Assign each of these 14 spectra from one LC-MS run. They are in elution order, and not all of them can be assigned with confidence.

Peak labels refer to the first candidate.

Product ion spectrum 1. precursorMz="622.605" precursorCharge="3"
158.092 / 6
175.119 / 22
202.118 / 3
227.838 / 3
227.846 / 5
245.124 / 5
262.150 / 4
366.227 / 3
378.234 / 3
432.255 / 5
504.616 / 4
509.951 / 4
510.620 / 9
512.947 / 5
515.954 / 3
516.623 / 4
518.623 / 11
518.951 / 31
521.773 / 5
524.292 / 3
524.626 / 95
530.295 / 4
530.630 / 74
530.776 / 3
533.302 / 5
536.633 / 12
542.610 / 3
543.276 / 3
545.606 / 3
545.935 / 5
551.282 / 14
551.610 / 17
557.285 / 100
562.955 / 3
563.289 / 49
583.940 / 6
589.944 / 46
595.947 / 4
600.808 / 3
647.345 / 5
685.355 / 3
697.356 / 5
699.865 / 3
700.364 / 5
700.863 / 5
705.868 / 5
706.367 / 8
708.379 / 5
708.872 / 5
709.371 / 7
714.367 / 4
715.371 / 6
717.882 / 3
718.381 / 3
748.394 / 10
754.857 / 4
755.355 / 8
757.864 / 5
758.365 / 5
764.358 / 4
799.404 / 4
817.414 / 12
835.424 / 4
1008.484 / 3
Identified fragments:
* 175.119 = y1
* 262.150 = y2
* 432.255 = y4
* 533.302 = y5
* 647.345 = y6
* 748.394 = y7
* 158.092 = y1-NH3
* 245.124 = y2-NH3
* 817.414 = y8-H3PO4
* 589.944 = parent-H3PO4+++
Peptide matches:
1) (tmtpro)-S(ph)RS(ph)RS(ph)TNTAVSR [fairly high, 90%]
Matched intensity: 17%; Species: Homo sapiens; Measured neutral mass: 1864.793 Da; Residues whose order the peaks leave open: S1-S5, A9-V10

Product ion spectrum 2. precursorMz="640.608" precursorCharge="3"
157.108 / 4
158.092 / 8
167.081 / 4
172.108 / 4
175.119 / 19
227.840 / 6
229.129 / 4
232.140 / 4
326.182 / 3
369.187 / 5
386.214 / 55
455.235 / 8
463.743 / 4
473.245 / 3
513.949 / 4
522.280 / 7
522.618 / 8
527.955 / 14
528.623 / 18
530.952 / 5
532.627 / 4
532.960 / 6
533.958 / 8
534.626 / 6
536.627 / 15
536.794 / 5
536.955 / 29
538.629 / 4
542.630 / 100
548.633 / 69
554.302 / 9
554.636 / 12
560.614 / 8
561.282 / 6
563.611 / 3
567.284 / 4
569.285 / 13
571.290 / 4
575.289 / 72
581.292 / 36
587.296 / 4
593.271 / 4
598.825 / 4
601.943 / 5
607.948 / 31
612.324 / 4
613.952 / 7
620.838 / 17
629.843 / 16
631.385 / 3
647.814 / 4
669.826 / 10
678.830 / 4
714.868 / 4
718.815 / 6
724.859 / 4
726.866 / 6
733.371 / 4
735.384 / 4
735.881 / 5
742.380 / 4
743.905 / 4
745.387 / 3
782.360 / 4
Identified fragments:
* 175.119 = y1
* 232.140 = y2
* 386.214 = y4
* 157.108 = y1-H2O
* 158.092 = y1-NH3
* 369.187 = y4-NH3
* 455.235 = y5-H3PO4
* 554.302 = y6-H3PO4
* 463.743 = y9-H3PO4++
* 631.385 = b3-H3PO4
* 718.815 = b9-H3PO4++
* 607.948 = parent-H3PO4+++
Peptide matches:
1) (tmtpro)-RT(ph)SS(ph)SERVS(ph)PGGR [very low, 25%]
2) (tmtpro)-RTS(ph)S(ph)SERVS(ph)PGGR [very low, 20%]
3) (tmtpro)-RT(ph)SSS(ph)ERVS(ph)PGGR [very low, 5%]
4) (tmtpro)-RTSS(ph)S(ph)ERVS(ph)PGGR [very low, 5%]
Measured neutral mass: 1918.802 Da

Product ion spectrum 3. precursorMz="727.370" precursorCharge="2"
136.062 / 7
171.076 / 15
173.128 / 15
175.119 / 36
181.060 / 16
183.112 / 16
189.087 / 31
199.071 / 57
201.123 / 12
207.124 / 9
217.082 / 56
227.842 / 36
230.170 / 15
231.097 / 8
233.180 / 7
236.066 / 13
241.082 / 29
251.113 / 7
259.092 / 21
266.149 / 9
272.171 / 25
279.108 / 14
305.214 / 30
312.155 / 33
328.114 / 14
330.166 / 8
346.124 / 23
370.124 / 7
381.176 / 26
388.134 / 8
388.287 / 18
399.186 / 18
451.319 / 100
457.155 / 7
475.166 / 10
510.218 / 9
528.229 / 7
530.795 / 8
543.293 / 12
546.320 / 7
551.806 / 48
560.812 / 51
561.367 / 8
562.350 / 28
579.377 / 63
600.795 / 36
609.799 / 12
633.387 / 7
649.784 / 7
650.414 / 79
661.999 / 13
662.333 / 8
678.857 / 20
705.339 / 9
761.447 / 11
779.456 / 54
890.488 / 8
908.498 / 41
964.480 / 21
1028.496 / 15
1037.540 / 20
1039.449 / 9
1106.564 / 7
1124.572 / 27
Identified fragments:
* 451.319 = y1
* 579.377 = y2
* 650.414 = y3
* 779.456 = y4
* 908.498 = y5
* 1037.540 = y6
* 1124.572 = y7
* 217.082 = b2
* 330.166 = b3
* 561.367 = y2-H2O
* 562.350 = y2-NH3
* 633.387 = y3-NH3
* 761.447 = y4-H2O
* 890.488 = y5-H2O
* 1106.564 = y7-H2O
* 199.071 = b2-H2O
* 312.155 = b3-H2O
* 399.186 = b4-H2O
* 528.229 = b5-H2O
* 189.087 = a2
* 173.128 = SL-CO internal
* 183.112 = SL-H2O internal
* 201.123 = SL internal
* 231.097 = EE-CO internal
* 241.082 = EE-H2O internal
* 259.092 = EE internal
* 328.114 = SEE-H2O internal
* 346.124 = SEE internal
* 370.124 = EEE-H2O internal
* 388.134 = EEE internal
* 475.166 = SEEE internal
* 305.214 = tag ion
Peptide matches:
1) ESLSEEEAQK(tmtpro) [high, 99%]
Matched intensity: 61%; Species: Homo sapiens; Measured neutral mass: 1452.725 Da; Residues whose order the peaks leave open: E1-S2

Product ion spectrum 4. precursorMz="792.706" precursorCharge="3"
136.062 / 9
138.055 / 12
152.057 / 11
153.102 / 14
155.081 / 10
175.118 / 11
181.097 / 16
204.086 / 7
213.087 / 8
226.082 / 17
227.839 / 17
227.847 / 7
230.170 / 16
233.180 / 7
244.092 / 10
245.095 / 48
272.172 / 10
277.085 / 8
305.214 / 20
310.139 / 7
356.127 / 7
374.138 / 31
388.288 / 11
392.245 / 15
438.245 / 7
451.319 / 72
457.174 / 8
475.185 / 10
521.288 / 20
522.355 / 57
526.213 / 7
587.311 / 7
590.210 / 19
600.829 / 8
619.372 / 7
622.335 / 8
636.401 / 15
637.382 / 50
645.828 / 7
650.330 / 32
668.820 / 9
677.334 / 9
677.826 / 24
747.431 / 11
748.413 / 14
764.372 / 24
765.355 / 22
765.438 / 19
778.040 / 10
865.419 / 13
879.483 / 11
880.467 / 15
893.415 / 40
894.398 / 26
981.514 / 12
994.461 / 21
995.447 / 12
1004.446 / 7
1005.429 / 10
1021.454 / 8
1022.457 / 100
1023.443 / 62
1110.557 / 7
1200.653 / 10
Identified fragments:
* 451.319 = y1
* 522.355 = y2
* 637.382 = y3
* 765.438 = y4
* 880.467 = y5
* 981.514 = y6
* 1110.557 = y7
* 677.826 = y9++
* 392.245 = b1
* 521.288 = b2
* 650.330 = b3
* 764.372 = b4
* 893.415 = b5
* 1022.457 = b6
* 619.372 = y3-H2O
* 747.431 = y4-H2O
* 748.413 = y4-NH3
* 645.828 = y9-CH4SO++
* 668.820 = y9-H2O++
* 1004.446 = b6-H2O
* 1005.429 = b6-NH3
* 622.335 = a3
* 865.419 = a5
* 994.461 = a6
* 226.082 = EN-H2O internal
* 244.092 = EN internal
* 245.095 = PM(ox) internal
* 277.085 = M(ox)E internal
* 356.127 = EPM(ox)-H2O internal
* 374.138 = EPM(ox) internal
* 475.185 = PM(ox)ET internal
* 590.210 = PM(ox)ETD internal
* 305.214 = tag ion
Peptide matches:
1) (tmtpro)-SEENEEPM(ox)ETDQN(deam)AK(tmtpro) [fairly high, 95%]
Matched intensity: 66%; Species: Homo sapiens; Measured neutral mass: 2375.096 Da; Residues whose order the peaks leave open: P7-M8

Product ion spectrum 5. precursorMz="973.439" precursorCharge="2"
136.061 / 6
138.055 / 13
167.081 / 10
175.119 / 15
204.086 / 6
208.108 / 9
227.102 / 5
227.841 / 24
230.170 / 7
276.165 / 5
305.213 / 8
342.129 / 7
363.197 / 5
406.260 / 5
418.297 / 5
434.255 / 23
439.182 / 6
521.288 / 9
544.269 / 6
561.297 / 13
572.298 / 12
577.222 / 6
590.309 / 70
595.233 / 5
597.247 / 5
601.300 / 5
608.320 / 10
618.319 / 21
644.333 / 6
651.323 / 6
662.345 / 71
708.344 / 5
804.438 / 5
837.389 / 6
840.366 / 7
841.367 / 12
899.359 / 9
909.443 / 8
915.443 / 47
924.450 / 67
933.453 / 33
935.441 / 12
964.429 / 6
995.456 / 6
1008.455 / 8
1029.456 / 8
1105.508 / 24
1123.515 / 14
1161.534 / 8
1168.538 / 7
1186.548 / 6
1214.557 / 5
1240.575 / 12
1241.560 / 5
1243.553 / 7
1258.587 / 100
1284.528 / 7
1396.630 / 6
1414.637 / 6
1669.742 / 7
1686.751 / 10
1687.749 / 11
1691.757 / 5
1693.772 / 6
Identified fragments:
* 175.119 = y1
* 276.165 = y2
* 363.197 = y3
* 561.297 = y5
* 662.345 = y6
* 935.441 = y9
* 1161.534 = y11
* 1258.587 = y12
* 434.255 = b1
* 521.288 = b2
* 1284.528 = b9
* 544.269 = y5-NH3
* 644.333 = y6-H2O
* 1240.575 = y12-H2O
* 1241.560 = y12-NH3
* 1414.637 = y14-H3PO4
* 590.309 = b3-H3PO4
* 1186.548 = b9-H3PO4
* 406.260 = a1
* 924.450 = parent-H3PO4++
* 964.429 = parent-H2O++
* 227.102 = PE internal
* 597.247 = PPESAD internal
* 305.213 = tag ion
Peptide matches:
1) (tmtpro)-ESS(ph)PPESADTPTSTR [high, 99%]
Matched intensity: 53%; Species: Homo sapiens; Measured neutral mass: 1944.863 Da; Residues whose order the peaks leave open: P5-E6, S7-D9, P11-T12

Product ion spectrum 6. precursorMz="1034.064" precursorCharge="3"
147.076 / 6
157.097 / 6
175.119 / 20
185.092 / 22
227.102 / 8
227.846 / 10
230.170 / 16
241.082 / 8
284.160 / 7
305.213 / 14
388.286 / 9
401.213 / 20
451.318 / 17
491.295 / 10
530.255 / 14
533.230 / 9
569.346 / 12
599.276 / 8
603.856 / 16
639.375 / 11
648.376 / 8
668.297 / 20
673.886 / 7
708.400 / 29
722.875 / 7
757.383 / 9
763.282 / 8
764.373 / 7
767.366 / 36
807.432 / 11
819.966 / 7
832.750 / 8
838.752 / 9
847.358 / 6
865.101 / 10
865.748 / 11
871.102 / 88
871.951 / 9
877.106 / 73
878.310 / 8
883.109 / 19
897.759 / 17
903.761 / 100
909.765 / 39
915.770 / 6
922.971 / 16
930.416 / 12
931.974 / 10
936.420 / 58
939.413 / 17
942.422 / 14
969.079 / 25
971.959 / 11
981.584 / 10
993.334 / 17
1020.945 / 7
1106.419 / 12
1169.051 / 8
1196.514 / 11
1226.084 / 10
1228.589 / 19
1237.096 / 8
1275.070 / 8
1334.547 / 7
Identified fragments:
* 175.119 = y1
* 533.230 = y4
* 763.282 = y6
* 878.310 = y7
* 993.334 = y8
* 1106.419 = y9
* 305.213 = tag ion
Peptide matches:
1) (tmtpro)-M(ox)ES(ph)EGGADDSAEEGDLLDDDDNEDR via the M+1 peak [medium, 75%]
2) (tmtpro)-M(ox)ESEGGADDS(ph)AEEGDLLDDDDNEDR via the M+1 peak [very low, 15%]
Species: Homo sapiens; Measured neutral mass: 3099.170 Da (M+1 peak)

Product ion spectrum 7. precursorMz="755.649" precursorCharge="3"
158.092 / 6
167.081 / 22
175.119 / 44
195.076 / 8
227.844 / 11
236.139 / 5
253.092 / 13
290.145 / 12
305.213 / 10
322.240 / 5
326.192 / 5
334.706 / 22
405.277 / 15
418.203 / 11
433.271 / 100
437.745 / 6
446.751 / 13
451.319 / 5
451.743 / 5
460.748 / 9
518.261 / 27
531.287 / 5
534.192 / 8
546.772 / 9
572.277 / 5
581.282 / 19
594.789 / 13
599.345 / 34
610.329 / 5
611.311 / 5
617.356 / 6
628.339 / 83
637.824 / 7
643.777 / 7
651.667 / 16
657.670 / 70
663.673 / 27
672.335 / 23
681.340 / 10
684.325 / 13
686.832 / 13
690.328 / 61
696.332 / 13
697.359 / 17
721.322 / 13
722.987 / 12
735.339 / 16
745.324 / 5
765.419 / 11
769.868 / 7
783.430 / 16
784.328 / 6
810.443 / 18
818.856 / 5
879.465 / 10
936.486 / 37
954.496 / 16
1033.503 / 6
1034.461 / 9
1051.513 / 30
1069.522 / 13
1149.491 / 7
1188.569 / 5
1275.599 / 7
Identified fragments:
* 175.119 = y1
* 290.145 = y2
* 418.203 = y3
* 531.287 = y4
* 628.339 = y5
* 433.271 = b1
* 617.356 = b3
* 158.092 = y1-NH3
* 610.329 = y5-H2O
* 611.311 = y5-NH3
* 697.359 = y6-H3PO4
* 810.443 = y7-H3PO4
* 1034.461 = y9-H3PO4
* 1149.491 = y10-H3PO4
* 643.777 = y11-H3PO4++
* 599.345 = b3-H2O
* 783.430 = b5-H3PO4
* 460.748 = b6-H3PO4++
* 518.261 = b7-H3PO4++
* 546.772 = b8-H3PO4++
* 405.277 = a1
* 722.987 = parent-H3PO4+++
* 253.092 = HD internal
* 305.213 = tag ion
Peptide matches:
1) (tmtpro)-QPSPS(ph)HDGS(ph)LS(ph)PLQDR [medium, 80%]
2) (tmtpro)-QPS(ph)PSHDGS(ph)LS(ph)PLQDR [very low, 15%]
Species: Homo sapiens; Measured neutral mass: 2263.925 Da

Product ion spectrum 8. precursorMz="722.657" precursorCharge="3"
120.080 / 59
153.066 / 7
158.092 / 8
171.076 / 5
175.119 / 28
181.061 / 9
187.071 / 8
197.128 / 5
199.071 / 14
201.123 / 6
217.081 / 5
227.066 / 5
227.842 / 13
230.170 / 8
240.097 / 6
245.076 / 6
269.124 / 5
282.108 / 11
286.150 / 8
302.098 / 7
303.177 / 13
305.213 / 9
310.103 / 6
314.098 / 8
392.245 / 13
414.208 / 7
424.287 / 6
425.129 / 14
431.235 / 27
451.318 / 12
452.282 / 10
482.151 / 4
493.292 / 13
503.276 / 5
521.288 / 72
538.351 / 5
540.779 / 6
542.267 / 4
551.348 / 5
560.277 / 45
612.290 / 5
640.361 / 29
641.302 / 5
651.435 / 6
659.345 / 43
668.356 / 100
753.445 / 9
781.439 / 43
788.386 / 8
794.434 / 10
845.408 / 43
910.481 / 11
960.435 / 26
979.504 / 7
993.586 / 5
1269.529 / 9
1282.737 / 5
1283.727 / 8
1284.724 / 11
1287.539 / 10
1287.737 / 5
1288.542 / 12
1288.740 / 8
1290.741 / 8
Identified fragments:
* 175.119 = y1
* 303.177 = y2
* 431.235 = y3
* 560.277 = y4
* 659.345 = y5
* 788.386 = y6
* 845.408 = y7
* 960.435 = y8
* 392.245 = b1
* 521.288 = b2
* 668.356 = b3
* 781.439 = b4
* 910.481 = b5
* 158.092 = y1-NH3
* 286.150 = y2-NH3
* 414.208 = y3-NH3
* 542.267 = y4-H2O
* 1287.539 = y11-H3PO4
* 503.276 = b2-H2O
* 979.504 = b6-H3PO4
* 493.292 = a2
* 640.361 = a3
* 753.445 = a4
* 187.071 = GE internal
* 217.081 = ED-CO internal
* 227.066 = ED-H2O internal
* 245.076 = ED internal
* 302.098 = EDG internal
* 120.080 = F immonium
* 305.213 = tag ion
* 1288.542 = y11-H3PO4 iso1
Peptide matches:
1) (tmtpro)-SEFLES(ph)EDGEVEQQR [high, 99%]
Matched intensity: 73%; Species: Homo sapiens; Measured neutral mass: 2164.949 Da; Residues whose order the peaks leave open: S6-E7

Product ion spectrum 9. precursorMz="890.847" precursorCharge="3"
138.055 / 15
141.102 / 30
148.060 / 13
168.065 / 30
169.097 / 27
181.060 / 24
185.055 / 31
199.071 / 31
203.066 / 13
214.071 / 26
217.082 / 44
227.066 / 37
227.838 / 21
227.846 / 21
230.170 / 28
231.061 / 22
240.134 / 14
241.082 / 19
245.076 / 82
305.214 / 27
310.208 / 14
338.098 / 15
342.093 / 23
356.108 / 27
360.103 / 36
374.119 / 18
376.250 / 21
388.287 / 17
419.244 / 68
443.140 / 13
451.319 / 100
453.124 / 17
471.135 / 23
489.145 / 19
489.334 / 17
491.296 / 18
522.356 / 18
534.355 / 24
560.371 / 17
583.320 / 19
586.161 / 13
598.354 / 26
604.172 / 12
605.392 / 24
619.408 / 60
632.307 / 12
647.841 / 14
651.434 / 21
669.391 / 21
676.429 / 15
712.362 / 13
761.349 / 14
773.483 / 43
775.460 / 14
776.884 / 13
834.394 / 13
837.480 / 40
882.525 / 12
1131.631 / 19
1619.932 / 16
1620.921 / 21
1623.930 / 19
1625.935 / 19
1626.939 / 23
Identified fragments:
* 451.319 = y1
* 522.356 = y2
* 619.408 = y3
* 310.208 = y3++
* 676.429 = y4
* 1619.932 = b8
* 305.214 = tag ion
Peptide matches:
1) (tmtpro)-K(tmtpro)PVWEEELRMSGPAK(tmtpro) via the M+1 peak [fairly high, 85%]
Matched intensity: 16%; Species: Homo sapiens; Measured neutral mass: 2669.519 Da (M+1 peak); Residues whose order the peaks leave open: K1-L8, R9-S11

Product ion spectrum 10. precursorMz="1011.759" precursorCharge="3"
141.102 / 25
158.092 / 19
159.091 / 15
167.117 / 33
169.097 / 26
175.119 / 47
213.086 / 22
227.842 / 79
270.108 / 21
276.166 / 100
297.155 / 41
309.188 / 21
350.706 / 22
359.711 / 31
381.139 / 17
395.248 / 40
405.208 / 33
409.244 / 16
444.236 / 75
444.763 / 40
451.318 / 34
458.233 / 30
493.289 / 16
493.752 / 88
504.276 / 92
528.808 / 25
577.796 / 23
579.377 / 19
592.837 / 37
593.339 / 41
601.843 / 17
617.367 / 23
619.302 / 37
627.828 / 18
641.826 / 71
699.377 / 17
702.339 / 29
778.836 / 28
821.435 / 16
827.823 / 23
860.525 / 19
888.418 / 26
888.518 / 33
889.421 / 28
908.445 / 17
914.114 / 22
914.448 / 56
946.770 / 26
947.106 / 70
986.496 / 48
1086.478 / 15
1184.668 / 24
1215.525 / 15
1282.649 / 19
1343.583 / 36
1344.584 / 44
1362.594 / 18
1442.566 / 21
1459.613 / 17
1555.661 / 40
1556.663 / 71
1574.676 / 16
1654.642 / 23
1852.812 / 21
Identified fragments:
* 175.119 = y1
* 276.166 = y2
* 405.208 = y3
* 504.276 = y4
* 619.302 = y5
* 458.233 = b5++
* 986.496 = b6
* 493.752 = b6++
* 577.796 = b8++
* 1282.649 = b9
* 641.826 = b9++
* 158.092 = y1-NH3
* 702.339 = y6-H3PO4
* 888.418 = y7-H3PO4
* 617.367 = b3-H3PO4
* 309.188 = b3-H3PO4++
* 359.711 = b4-H3PO4++
* 409.244 = b5-H3PO4++
* 888.518 = b6-H3PO4
* 444.763 = b6-H3PO4++
* 493.289 = b7-H3PO4++
* 528.808 = b8-H3PO4++
* 1184.668 = b9-H3PO4
* 592.837 = b9-H3PO4++
* 141.102 = AP-CO internal
* 169.097 = AP internal
* 213.086 = PD internal
* 270.108 = PDG internal
* 297.155 = PAQ internal
* 159.091 = W immonium
* 593.339 = b9-H3PO4++ iso1
* 889.421 = y7-H3PO4 iso1
Peptide matches:
1) (tmtpro)-RSS(ph)TVAPAQPDGAES(ph)EWT(ph)DVETR [low, 60%]
2) (tmtpro)-RS(ph)STVAPAQPDGAES(ph)EWT(ph)DVETR [very low, 35%]
Species: Homo sapiens; Measured neutral mass: 3032.255 Da

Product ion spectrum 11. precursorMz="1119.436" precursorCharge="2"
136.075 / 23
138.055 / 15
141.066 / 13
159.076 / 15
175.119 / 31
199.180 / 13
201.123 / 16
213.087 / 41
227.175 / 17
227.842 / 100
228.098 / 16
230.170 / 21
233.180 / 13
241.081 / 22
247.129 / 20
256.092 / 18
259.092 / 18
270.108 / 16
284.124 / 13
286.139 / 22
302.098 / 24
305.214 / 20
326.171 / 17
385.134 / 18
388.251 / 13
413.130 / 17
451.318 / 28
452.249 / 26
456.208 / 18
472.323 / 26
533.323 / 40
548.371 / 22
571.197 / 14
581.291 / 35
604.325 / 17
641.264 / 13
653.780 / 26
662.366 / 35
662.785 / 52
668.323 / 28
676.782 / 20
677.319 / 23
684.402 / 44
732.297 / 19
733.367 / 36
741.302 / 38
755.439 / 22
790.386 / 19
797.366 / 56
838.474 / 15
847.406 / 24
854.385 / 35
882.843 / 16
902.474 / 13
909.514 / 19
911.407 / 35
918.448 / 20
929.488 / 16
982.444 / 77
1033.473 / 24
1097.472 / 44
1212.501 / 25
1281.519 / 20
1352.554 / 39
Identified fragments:
* 247.129 = y2
* 452.249 = b1
* 581.291 = b2
* 668.323 = b3
* 797.366 = b4
* 854.385 = b5
* 911.407 = b6
* 982.444 = b7
* 326.171 = y3-H2O
* 604.325 = b3-CH4SO
* 733.367 = b4-CH4SO
* 790.386 = b5-CH4SO
* 847.406 = b6-CH4SO
* 918.448 = b7-CH4SO
* 305.214 = tag ion
Peptide matches:
1) (tmtpro)-M(ox)ESEGGAEDS(ph)AEEGDPLD [medium, 75%]
Measured neutral mass: 2236.857 Da

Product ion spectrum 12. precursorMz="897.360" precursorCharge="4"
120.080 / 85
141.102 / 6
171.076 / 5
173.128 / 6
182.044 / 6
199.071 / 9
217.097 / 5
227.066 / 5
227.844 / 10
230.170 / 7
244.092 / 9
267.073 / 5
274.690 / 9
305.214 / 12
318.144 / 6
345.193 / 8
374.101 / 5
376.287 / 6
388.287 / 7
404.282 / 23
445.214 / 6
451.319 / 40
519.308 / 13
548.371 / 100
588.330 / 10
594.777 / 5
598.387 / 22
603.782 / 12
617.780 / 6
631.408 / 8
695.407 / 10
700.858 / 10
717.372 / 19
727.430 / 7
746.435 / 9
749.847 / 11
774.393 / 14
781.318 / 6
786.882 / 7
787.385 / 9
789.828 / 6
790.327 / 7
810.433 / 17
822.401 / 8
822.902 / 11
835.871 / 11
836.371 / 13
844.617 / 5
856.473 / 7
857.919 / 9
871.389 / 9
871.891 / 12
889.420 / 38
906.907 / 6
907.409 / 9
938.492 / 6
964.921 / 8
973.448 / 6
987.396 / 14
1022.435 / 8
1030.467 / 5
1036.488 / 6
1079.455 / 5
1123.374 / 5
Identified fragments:
* 451.319 = y1
* 598.387 = y2
* 727.430 = y3
* 856.473 = y4
* 749.847 = y9++
* 835.871 = y11++
* 871.389 = y12++
* 906.907 = y13++
* 404.282 = b1
* 519.308 = b2
* 987.396 = b6
* 700.858 = y9-H3PO4++
* 786.882 = y11-H3PO4++
* 822.401 = y12-H3PO4++
* 857.919 = y13-H3PO4++
* 588.330 = b3-H3PO4
* 717.372 = b4-H3PO4
* 774.393 = b5-H3PO4
* 889.420 = b6-H3PO4
* 1036.488 = b7-H3PO4
* 376.287 = a1
* 244.092 = EN internal
* 120.080 = F immonium
* 305.214 = tag ion
* 787.385 = y11-H3PO4++ iso1
* 822.902 = y12-H3PO4++ iso1
* 836.371 = y11++ iso1
* 871.891 = y12++ iso1
* 907.409 = y13++ iso1
Peptide matches:
1) (tmtpro)-VDS(ph)EGDFS(ph)ENDDAAGDFRS(ph)GDEEFK(tmtpro) [high, 98%]
Matched intensity: 57%; Species: Homo sapiens; Measured neutral mass: 3585.411 Da; Residues whose order the peaks leave open: S3-D6, F7-D12, G15-D16, F17-D21

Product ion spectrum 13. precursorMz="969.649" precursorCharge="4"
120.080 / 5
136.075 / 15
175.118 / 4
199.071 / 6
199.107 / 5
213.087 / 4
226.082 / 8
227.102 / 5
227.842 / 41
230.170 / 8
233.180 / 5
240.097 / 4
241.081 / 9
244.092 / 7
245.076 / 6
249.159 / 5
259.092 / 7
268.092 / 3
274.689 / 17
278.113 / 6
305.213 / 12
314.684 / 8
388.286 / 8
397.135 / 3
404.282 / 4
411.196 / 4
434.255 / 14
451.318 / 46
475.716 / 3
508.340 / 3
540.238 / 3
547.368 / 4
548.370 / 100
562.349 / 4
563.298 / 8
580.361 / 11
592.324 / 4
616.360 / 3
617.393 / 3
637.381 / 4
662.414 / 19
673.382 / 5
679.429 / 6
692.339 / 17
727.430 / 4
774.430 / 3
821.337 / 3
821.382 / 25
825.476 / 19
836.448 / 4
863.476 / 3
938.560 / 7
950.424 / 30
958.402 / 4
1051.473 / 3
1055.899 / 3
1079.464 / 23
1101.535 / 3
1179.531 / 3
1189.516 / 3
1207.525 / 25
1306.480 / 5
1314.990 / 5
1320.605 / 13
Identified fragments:
* 451.318 = y1
* 548.370 = y2
* 274.689 = y2++
* 662.414 = y3
* 825.476 = y4
* 938.560 = y5
* 434.255 = b1
* 563.298 = b2
* 692.339 = b3
* 821.382 = b4
* 950.424 = b5
* 1079.464 = b6
* 1207.525 = b7
* 1320.605 = b8
* 1189.516 = b7-H2O
* 1051.473 = a6
* 1179.531 = a7
* 226.082 = EN-H2O internal
* 241.081 = EE-H2O internal
* 244.092 = EN internal
* 245.076 = ED internal
* 259.092 = EE internal
* 278.113 = YN internal
* 136.075 = Y immonium
* 305.213 = tag ion
Peptide matches:
1) (tmtpro)-EEEEEEQIS(ph)ES(ph)ES(ph)EDEENEIIYNPK(tmtpro) [medium, 80%]
Measured neutral mass: 3874.567 Da

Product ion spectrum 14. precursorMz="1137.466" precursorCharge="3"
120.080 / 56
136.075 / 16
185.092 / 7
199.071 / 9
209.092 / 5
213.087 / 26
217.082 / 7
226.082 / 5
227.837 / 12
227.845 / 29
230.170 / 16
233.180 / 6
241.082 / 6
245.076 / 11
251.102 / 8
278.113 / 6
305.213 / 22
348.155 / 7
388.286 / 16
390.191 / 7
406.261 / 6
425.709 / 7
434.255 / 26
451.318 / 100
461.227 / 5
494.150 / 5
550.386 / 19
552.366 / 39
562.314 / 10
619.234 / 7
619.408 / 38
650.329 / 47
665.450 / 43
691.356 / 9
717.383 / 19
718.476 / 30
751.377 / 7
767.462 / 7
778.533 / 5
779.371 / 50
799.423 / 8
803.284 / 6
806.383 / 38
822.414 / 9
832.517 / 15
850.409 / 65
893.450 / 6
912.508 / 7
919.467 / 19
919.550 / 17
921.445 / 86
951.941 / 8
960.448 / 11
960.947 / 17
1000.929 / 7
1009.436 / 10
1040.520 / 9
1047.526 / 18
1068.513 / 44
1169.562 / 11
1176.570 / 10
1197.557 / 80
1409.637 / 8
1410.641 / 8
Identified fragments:
* 451.318 = y1
* 550.386 = y2
* 717.383 = y3
* 434.255 = b1
* 650.329 = b3
* 779.371 = b4
* 850.409 = b5
* 921.445 = b6
* 1068.513 = b7
* 1197.557 = b8
* 1409.637 = b10
* 619.408 = y3-H3PO4
* 718.476 = y4-H3PO4
* 799.423 = y4-NH3
* 832.517 = y5-H3PO4
* 919.550 = y6-H3PO4
* 406.261 = a1
* 751.377 = a4
* 822.414 = a5
* 893.450 = a6
* 1040.520 = a7
* 1169.562 = a8
* 185.092 = PD-CO internal
* 199.071 = TD-H2O internal
* 213.087 = PD internal
* 217.082 = TD internal
* 245.076 = DE internal
* 278.113 = YN internal
* 348.155 = AFE internal
* 619.234 = PDYNE internal
* 120.080 = F immonium
* 136.075 = Y immonium
* 305.213 = tag ion
* 1410.641 = b10 iso1
Peptide matches:
1) (tmtpro)-ETDEAAFEPDYNES(ph)DS(ph)ESNVS(ph)VK(tmtpro) [low, 60%]
2) (tmtpro)-ETDEAAFEPDY(ph)NESDS(ph)ESNVS(ph)VK(tmtpro) [very low, 20%]
3) (tmtpro)-ETDEAAFEPDY(ph)NES(ph)DSESNVS(ph)VK(tmtpro) [very low, 15%]
Species: Homo sapiens; Measured neutral mass: 3409.376 Da

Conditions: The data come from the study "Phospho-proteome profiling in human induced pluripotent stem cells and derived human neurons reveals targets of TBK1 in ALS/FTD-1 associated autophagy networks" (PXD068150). The sample originates from Homo sapiens. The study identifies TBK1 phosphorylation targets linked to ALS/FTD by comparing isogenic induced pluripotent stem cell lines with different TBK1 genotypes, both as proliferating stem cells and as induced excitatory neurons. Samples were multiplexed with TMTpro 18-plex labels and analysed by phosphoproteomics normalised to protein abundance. Recorded for this sample: method: TMTpro 18-plex, Orbitrap HCD MS2. The protein sample was treated with trypsin for digestion. Peptide fragmentation: HCD.